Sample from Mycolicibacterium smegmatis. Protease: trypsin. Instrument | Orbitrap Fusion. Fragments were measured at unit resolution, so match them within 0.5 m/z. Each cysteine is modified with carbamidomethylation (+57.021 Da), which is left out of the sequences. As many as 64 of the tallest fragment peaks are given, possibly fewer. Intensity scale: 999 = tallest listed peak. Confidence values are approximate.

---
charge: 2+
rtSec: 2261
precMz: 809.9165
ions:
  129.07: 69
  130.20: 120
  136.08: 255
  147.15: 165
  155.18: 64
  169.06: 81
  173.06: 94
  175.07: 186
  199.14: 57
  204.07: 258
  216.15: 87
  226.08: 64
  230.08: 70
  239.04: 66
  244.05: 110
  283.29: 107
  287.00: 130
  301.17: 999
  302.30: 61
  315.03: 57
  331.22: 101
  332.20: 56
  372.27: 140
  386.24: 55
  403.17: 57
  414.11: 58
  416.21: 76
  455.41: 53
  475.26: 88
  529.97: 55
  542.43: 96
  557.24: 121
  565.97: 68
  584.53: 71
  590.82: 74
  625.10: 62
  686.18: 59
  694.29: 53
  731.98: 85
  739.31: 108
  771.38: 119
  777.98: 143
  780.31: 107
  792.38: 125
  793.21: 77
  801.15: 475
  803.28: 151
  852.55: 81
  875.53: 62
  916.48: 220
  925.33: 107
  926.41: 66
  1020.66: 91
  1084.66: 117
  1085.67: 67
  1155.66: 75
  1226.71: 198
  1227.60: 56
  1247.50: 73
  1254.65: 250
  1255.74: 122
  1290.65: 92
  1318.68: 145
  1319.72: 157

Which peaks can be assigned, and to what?
147.15 [y1], 204.07 [y2], 301.17 [y3], 372.27 [y4], 803.28 [b7], 916.48 [b8], 1084.66 [b10], 1247.50 [b11], 1318.68 [b12], 129.07 [y1-H2O], 130.20 [y1-NH3], 283.29 [y3-H2O], 1290.65 [a12], 801.15 [prec-H2O++], 136.08 [immonium Y], 1085.67 [b10 iso1]

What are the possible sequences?
LRAEM(ox)ADLPAYAPGK, probability 0.99

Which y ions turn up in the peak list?
y1, y2, y3 and y4.

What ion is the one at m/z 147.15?
The peak at m/z 147.15 comes from y1, that is, the last residue (K), charge 1+.

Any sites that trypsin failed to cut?
1: after R2.